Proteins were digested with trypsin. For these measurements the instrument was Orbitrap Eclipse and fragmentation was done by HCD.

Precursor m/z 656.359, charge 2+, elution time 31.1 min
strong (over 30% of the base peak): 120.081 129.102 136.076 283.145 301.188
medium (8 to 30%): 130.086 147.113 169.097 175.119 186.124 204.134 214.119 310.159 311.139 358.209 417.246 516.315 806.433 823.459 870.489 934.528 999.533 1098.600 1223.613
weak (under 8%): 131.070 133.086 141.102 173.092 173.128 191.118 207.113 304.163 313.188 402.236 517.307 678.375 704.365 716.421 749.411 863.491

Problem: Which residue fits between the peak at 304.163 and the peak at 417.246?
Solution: Observed 113.083, residue mass 113.084, matched to leucine or isoleucine (L/I).

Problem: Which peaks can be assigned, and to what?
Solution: [(999.533, "y6"), (214.119, "b2"), (186.124, "a2"), (175.119, "y1"), (870.489, "y5"), (1098.600, "y7"), (516.315, "y4"), (417.246, "y3"), (304.163, "y2"), (313.188, "b3")]

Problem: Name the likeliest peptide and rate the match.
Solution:
- VNVEK[+226.0776]VLER: 0.90

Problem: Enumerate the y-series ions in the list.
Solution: y1, y2, y3, y4, y5, y6 and y7.

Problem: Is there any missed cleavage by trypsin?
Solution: None were missed.

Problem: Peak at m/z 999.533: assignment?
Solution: m/z: 999.533 | Ion: y6 | Description: the last 6 residues (EKVLER), charge 1+

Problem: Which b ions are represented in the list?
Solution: b2 and b3.